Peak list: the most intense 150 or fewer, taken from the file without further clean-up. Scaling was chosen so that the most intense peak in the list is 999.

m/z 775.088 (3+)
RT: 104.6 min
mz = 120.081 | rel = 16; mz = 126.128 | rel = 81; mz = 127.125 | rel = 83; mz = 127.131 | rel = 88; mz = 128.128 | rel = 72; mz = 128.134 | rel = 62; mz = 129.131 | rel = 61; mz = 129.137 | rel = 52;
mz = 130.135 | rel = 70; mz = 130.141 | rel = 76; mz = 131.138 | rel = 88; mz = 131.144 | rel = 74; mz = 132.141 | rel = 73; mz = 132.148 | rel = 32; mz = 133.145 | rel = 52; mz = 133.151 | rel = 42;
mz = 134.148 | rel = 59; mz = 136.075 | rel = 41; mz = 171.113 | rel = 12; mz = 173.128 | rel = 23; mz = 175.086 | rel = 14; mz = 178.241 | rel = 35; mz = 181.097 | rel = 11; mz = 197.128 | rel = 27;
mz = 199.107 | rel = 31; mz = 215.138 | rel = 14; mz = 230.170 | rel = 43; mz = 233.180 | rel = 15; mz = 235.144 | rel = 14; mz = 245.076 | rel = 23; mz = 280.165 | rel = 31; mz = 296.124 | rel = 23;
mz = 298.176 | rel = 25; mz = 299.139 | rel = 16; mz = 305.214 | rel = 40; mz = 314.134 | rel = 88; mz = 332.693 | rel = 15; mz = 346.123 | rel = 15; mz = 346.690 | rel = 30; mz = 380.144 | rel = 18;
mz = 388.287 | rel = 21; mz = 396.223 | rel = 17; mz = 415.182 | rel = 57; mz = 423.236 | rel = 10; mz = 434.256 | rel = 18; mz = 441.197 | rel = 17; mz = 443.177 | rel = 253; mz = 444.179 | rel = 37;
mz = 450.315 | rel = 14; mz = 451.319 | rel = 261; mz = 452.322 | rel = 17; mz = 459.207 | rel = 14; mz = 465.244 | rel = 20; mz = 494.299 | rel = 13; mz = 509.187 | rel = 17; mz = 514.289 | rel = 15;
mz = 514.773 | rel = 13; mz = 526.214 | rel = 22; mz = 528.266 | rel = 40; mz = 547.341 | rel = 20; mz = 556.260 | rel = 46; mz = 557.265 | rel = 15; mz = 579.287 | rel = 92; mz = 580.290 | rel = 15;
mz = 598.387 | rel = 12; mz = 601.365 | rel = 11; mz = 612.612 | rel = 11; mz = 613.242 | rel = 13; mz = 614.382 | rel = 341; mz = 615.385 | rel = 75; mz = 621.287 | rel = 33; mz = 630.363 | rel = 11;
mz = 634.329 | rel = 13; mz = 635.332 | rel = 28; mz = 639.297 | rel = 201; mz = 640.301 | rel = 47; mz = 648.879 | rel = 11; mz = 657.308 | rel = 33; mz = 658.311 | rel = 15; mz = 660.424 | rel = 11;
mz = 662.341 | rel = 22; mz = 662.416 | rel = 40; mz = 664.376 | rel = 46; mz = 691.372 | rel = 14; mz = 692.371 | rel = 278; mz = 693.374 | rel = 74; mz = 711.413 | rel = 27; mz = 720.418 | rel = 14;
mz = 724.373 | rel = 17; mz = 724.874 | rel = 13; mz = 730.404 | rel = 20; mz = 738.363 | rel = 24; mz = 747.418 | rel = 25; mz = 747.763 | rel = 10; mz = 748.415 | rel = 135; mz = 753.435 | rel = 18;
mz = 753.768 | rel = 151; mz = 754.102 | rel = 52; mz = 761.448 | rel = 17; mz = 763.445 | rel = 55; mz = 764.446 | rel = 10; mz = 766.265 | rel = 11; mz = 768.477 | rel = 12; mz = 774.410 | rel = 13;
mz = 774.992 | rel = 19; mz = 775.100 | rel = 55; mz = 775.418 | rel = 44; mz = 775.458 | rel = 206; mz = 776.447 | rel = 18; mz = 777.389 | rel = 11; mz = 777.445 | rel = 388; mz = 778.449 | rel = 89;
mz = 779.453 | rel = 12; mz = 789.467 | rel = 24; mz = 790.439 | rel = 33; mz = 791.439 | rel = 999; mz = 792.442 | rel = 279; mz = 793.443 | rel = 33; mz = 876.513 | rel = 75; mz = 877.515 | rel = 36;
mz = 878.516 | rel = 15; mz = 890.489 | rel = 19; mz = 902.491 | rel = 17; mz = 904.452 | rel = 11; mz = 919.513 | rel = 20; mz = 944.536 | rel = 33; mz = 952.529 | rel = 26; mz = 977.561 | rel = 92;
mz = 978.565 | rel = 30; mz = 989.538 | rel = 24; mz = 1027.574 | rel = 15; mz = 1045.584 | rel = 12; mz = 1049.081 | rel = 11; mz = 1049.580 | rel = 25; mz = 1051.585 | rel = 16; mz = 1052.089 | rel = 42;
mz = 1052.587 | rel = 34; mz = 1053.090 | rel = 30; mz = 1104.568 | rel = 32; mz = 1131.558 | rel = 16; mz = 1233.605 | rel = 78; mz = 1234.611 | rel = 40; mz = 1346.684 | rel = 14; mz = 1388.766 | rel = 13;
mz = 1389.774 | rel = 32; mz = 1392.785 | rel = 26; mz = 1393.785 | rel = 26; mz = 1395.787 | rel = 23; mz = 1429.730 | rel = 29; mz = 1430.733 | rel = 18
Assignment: [TMTpro]-C[Carbamidomethyl]NLVPTDEITVYYK[TMTpro]
Chance of being right: 0.99
Modifications: a TMTpro tag on the N-terminus, carbamidomethylation on C1 and a TMTpro tag on K14
Chemical formula: C93[13C]14H169N19[15N]4O31S
Cleavages seen: 12 of 13
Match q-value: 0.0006
Taxon: Homo sapiens
Precursor neutral mass: 2322.242 Da
Peak annotations: reporter ion 126.128, reporter ion 127.125, reporter ion 127.131, reporter ion 128.128, reporter ion 128.134, reporter ion 129.131, reporter ion 129.137, reporter ion 130.135, reporter ion 130.141, reporter ion 131.138, reporter ion 131.144, reporter ion 132.141, reporter ion 132.148, reporter ion 133.145, reporter ion 133.151, reporter ion 134.148, imm. Y 136.075, internal PT-CO 171.113, internal PT-H2O 181.097, internal VP 197.128, internal PT 199.107, internal IT 215.138, internal DE 245.076, internal VPT-H2O 280.165, internal PTD-H2O 296.124, internal VPT 298.176, cleaved tag 305.214, internal PTD 314.134, internal TDE 346.123, internal PTDE 443.177, internal PTDE isotope 444.179, y1 451.319, y1 isotope 452.322, internal TDEI 459.207, b1 465.244, internal PTDEI 556.260, internal PTDEI isotope 557.265, b2 579.287, b2 isotope 580.290, y2 614.382, y2 isotope 615.385, internal PTDEIT 657.308, internal PTDEIT isotope 658.311, a3 664.376, b3 692.371, b3 isotope 693.374, a4 763.445, a4 isotope 764.446, y3 777.445, y3 isotope 778.449, y3 2nd isotope 779.453, b4 791.439, b4 isotope 792.442, b4 2nd isotope 793.443, y4 876.513, y4 isotope 877.515, y4 2nd isotope 878.516, y5 977.561, y5 isotope 978.565, b6 989.538, b7 1104.568, b8 1233.605, b8 isotope 1234.611, b9 1346.684, b10-H2O 1429.730, b10-H2O isotope 1430.733

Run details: Sample from Homo sapiens. Recorded for this sample: strain: GSC456; material: glioblastoma stem cells; health: glioblastoma; fraction: 04. Protease: trypsin. Instrument used: Orbitrap Fusion Lumos. Fragmentation used: HCD.